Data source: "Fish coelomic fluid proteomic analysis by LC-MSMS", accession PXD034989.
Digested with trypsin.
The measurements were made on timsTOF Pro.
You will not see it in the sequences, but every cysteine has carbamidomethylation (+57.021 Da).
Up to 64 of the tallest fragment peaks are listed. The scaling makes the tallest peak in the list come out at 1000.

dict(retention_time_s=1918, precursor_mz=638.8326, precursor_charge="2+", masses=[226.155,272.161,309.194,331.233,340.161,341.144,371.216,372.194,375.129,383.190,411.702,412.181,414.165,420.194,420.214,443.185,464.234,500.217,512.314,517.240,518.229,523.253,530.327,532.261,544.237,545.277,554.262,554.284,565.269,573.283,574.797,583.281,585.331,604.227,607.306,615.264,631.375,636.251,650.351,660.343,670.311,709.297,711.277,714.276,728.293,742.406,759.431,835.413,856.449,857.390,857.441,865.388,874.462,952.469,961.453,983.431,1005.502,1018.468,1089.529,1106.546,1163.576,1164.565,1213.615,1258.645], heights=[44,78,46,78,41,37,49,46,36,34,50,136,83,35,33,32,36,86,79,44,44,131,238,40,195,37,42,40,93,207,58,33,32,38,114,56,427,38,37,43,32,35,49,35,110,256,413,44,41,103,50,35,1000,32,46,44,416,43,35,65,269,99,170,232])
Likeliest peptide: LGTMDQTQAALK [99%]
Molecular formula: C53H93N15O19S
Precursor error: +1.1 ppm
Bonds covered: 8 of 11
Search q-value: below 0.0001
Neutral mass: 1275.651 Da
Residues the ladder does not order: Q8-A9, A10-K12
Annotated peaks: y3+ +ALK 331.23; y5+ +QA 530.33; y6+ +T 631.38; y7+ +Q 759.43; y8+ +D 874.46; y9+ +M 1005.50; y10+ +T 1106.55; y11+ +G 1163.58; b3+ +LGT 272.16; b5+ +MD 518.23; y7-NH3+ 742.41; y7-H2O++ 371.22; y8-H2O+ 856.45; y8-NH3+ 857.44; y10-NH3+ 1089.53; y11-H2O++ 573.28; b5-H2O+ 500.22; b8-H2O+ 857.39; int MDQ 375.13